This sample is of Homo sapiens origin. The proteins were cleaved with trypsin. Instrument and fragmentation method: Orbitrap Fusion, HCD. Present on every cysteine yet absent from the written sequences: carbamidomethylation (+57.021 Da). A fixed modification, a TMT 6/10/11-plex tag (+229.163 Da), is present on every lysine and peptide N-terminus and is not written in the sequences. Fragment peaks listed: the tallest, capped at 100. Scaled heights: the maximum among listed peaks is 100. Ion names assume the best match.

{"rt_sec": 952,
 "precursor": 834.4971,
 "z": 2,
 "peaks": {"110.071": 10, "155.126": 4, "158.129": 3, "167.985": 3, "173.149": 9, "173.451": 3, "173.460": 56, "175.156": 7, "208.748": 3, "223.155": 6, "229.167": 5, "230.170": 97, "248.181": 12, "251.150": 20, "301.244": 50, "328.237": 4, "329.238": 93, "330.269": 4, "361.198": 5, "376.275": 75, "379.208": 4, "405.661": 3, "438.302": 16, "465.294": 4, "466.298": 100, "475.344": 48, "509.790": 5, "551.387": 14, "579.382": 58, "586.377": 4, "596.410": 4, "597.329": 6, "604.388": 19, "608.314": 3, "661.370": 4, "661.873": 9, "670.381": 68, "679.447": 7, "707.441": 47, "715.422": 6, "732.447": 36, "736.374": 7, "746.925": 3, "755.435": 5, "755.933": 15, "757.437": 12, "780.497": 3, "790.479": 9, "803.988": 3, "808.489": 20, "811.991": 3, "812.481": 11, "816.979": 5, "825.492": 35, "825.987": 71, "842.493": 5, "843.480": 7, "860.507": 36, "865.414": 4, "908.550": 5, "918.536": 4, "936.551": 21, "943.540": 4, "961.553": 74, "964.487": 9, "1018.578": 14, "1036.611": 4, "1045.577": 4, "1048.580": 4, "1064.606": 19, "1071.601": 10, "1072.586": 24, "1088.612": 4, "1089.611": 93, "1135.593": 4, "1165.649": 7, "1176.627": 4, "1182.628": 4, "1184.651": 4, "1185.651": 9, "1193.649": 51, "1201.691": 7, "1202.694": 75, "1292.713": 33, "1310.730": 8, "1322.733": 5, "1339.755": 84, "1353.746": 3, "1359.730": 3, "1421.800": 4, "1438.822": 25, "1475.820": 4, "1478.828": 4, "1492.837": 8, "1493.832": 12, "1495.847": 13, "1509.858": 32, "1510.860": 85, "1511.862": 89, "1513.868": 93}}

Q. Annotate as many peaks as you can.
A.
mz,ion
110.071,H immonium
223.155,internal HL-CO
230.170,whole tag
251.150,internal HL
301.244,a1+
329.238,b1+
376.275,y1+
379.208,internal HLQ
438.302,a2+
466.298,b2+
475.344,y2+
551.387,a3+
579.382,b3+
586.377,y3-H2O+
597.329,b8++
604.388,y3+
661.370,y9-H2O++
661.873,y9-NH3++
670.381,y9++
679.447,a4+
707.441,b4+
715.422,y4-NH3+
732.447,y4+
780.497,a5+
790.479,b5-H2O+
808.489,b5+
825.492,p-H2O++
825.987,p-NH3++
842.493,y5-H2O+
843.480,y5-NH3+
860.507,y5+
908.550,a6+
918.536,b6-H2O+
936.551,b6+
943.540,y6-H2O+
961.553,y6+
1036.611,a7+
1064.606,b7+
1071.601,y7-H2O+
1072.586,y7-NH3+
1089.611,y7+
1165.649,a8+
1176.627,b8-NH3+
1193.649,b8+
1202.694,y8+
1292.713,b9+
1322.733,y9-NH3+
1339.755,y9+

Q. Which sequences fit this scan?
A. VHLQTQQEVK, probability 0.99

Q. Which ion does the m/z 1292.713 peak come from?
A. The ion b9+ accounts for m/z 1292.713: the first 9 residues (VHLQTQQEV), charge 1+.

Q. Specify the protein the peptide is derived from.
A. Mitochondrial dicarboxylate carrier (SLC25A10, Q9UBX3), residues 32 to 41.

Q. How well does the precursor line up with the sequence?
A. Computed m/z 834.4959, giving +1.5 ppm error.